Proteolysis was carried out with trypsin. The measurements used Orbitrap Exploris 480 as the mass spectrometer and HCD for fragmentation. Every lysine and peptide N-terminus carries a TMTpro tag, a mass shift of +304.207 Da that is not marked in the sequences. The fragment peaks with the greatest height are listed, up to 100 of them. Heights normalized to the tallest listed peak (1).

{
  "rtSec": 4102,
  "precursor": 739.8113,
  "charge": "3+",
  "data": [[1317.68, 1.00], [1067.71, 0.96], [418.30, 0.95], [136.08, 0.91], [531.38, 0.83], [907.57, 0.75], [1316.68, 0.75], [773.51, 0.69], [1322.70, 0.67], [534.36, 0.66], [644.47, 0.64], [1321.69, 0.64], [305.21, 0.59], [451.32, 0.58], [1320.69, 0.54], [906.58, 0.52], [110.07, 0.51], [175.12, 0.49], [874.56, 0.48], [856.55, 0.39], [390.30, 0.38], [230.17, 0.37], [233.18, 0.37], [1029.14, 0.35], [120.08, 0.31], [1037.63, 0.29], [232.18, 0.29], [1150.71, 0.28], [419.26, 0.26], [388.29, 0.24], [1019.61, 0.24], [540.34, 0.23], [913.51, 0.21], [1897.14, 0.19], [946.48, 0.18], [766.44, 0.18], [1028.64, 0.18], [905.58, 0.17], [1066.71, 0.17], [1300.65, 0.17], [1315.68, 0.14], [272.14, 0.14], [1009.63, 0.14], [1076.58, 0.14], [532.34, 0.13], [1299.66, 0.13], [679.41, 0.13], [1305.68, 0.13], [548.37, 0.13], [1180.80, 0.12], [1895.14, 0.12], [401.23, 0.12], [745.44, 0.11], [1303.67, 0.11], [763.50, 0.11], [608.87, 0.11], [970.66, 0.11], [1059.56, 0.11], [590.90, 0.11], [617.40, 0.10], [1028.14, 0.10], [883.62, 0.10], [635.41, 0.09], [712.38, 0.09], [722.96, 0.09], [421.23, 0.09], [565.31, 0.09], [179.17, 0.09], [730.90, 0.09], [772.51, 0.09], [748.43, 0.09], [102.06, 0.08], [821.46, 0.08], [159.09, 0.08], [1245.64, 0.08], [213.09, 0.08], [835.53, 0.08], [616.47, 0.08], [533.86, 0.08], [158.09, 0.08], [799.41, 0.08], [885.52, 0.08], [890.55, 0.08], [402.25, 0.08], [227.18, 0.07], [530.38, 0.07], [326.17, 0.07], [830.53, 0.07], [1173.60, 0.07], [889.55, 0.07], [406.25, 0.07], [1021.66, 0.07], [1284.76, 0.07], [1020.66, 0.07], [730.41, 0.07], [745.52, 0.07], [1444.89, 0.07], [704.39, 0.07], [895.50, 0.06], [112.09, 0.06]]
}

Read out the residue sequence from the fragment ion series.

The precursor at m/z 739.8113 with charge 3+ has a neutral mass of 2216.412 Da.

In the y series, reading runs from the C-terminus and begins at water plus a proton (19.018):
y1 451.32: +432.30 = K(+304.21)
y2 883.62: +432.30 = K(+304.21)
y3 970.66: +87.04 = S
y4 1067.71: +97.05 = P
y5 1180.80: +113.09 = L/I
MH+ exceeds the last y ion by 1036.62, corresponding to a gap (residues unknown)

b ladder, read from the N-terminal end, beginning with a proton (1.007):
b1 418.30: +417.29 = L/I with the terminal +304.21
b2 531.38: +113.08 = L/I
b3 644.47: +113.09 = L/I
b4 773.51: +129.04 = E
b5 874.56: +101.05 = T
b6 1037.63: +163.07 = Y
b7 1150.71: +113.08 = L/I

The spectrum is assigned to LLLETYLPSKK, calculated mass 2216.397 Da. Telling L from I takes more than these masses.

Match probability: 99%
Fragment annotation:
* 1067.71 = y4
* 418.30 = b1
* 136.08 = Y immonium
* 531.38 = b2
* 773.51 = b4
* 534.36 = y4++
* 644.47 = b3
* 305.21 = tag ion
* 451.32 = y1
* 874.56 = b5
* 856.55 = b5-H2O
* 390.30 = a1
* 1037.63 = b6
* 1150.71 = b7
* 1019.61 = b6-H2O
* 1009.63 = a6
* 1180.80 = y5
* 970.66 = y3
* 590.90 = y5++
* 617.40 = PSK internal
* 883.62 = y2
* 722.96 = y7++
* 102.06 = E immonium
* 616.47 = a3
* 745.52 = a4
Likely interfering peptide: NIFSFYLNR (2+, m/z 739.41): y1 175.12, y3 402.25, b2 532.34, y4 565.31, b3 679.41, y5 712.38, b4 766.44, y6 799.41, b5 913.51, y7 946.48, y8 1059.56, b6 1076.58